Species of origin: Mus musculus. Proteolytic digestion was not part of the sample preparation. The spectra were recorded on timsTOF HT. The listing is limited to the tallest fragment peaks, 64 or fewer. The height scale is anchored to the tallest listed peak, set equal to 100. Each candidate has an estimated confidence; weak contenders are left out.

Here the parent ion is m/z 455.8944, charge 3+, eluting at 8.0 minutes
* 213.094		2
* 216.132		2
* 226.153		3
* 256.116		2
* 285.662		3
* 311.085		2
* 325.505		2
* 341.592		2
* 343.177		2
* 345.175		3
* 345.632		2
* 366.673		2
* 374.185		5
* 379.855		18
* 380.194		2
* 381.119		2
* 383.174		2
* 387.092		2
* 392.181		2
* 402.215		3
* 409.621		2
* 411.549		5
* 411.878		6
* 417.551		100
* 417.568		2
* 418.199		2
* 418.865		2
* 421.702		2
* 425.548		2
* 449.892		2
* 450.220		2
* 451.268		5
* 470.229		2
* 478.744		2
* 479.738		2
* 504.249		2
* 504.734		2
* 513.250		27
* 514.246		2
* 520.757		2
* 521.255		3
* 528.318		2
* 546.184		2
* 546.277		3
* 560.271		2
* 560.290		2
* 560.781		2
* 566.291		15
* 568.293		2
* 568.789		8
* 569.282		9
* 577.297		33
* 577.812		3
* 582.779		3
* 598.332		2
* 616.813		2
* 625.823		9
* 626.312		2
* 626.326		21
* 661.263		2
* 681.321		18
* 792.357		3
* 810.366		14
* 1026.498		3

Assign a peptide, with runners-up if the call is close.
DPKSKEDDRYL, probability 0.99

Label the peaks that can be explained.
417.551 -> y10³⁺ | 577.297 -> y9²⁺ | 513.250 -> y8²⁺ | 681.321 -> y5 | 566.291 -> y4 | 810.366 -> y6 | 625.823 -> y10²⁺ | 568.789 -> y9-NH3²⁺ | 451.268 -> y3 | 345.175 -> SKE internal | 792.357 -> y6-H2O | 450.220 -> prec-NH3³⁺ | 449.892 -> prec-H2O³⁺ | 504.734 -> y8-NH3²⁺ | 504.249 -> y8-H2O²⁺ | 392.181 -> b7-NH3²⁺ | 343.177 -> b6²⁺ | 616.813 -> y10-H2O²⁺ | 568.293 -> y9-H2O²⁺